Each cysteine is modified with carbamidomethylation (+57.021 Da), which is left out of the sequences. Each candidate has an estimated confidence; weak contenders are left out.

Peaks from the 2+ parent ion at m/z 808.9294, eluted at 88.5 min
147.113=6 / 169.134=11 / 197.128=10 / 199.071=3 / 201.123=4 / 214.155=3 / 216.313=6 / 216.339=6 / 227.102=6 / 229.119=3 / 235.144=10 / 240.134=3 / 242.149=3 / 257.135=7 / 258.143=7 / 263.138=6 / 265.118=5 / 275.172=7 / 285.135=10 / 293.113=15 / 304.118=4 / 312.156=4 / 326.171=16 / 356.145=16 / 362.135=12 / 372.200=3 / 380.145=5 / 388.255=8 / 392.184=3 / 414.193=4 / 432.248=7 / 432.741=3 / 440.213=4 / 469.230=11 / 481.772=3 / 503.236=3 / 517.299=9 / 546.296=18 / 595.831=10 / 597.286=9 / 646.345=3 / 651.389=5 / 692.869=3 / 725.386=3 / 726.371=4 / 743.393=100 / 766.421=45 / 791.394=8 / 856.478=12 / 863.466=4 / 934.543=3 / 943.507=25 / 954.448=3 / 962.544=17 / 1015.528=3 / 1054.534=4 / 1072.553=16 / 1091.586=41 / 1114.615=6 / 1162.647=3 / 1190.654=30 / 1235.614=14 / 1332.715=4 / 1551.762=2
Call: HFFAPLLPVGFEDK
Certainty: 0.90
Other contenders: none close
PTMs: none
Elemental formula: C80H113N17O19
Calculated mass: 1615.8399 Da
Bond coverage: 4 of 13
Measured neutral mass: 1615.844 Da
What each peak is:
147.11: y1+
285.14: b2+
414.19: b3-H2O+
503.24: b4+
791.39: y7+
1114.62: y10+
1332.72: y12+
Likely co-fragmented peptide: RLGPGGLDPVEVYESLPEELQK, charge 3, m/z 809.09; its peaks: y2+ 275.17, y3+ 388.26, y4+ 517.30, y5+ 646.35, b7+ 651.39, y6+ 743.39, b8+ 766.42, y7+ 856.48, y8+ 943.51, b10+ 962.54, y9+ 1072.55, b11+ 1091.59, b12+ 1190.65, y10+ 1235.61

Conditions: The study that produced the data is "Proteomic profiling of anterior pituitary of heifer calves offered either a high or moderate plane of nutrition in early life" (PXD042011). The sample derives from Bos taurus. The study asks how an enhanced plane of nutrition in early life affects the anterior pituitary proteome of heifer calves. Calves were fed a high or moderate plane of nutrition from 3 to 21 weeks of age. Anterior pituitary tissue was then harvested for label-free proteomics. The protease here was trypsin. Instrument: Q Exactive HF; fragmentation: HCD.